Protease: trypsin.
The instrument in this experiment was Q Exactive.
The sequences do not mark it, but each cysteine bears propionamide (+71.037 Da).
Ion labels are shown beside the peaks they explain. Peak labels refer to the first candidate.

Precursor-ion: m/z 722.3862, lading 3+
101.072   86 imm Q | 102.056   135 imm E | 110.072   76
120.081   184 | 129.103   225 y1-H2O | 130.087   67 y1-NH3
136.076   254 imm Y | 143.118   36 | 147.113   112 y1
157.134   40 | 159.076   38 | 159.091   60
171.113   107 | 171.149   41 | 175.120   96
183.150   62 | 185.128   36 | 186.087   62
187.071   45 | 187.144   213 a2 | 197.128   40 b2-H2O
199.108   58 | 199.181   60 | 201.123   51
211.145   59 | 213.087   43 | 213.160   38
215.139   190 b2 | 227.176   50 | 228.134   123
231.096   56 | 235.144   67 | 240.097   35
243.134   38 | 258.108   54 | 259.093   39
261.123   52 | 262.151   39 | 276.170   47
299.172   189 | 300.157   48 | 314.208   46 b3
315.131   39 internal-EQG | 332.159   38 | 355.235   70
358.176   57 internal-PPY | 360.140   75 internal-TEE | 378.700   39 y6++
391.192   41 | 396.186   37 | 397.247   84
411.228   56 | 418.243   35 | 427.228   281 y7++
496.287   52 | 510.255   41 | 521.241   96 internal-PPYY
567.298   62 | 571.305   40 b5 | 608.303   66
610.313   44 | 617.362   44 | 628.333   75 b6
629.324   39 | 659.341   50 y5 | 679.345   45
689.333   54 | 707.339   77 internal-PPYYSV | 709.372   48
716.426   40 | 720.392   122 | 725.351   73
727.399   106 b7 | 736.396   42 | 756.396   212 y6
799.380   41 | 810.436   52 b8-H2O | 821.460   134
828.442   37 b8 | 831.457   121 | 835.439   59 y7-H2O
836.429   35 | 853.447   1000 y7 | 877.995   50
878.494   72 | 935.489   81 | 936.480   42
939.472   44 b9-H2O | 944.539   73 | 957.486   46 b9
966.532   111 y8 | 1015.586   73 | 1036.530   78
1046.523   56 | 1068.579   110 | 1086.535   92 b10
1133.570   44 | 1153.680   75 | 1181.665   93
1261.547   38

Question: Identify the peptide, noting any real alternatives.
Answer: {"TLVEQGVTEEIIPPYYSVK": 0.99}
Likely co-fragmented peptide: LADAEFFFNTDR, charge 2, m/z 723.34; its peaks: 175.12 [y1]; 185.13 [b2]; 300.16 [b3]; 391.19 [y3]; 799.38 [y6]; 1261.55 [y10]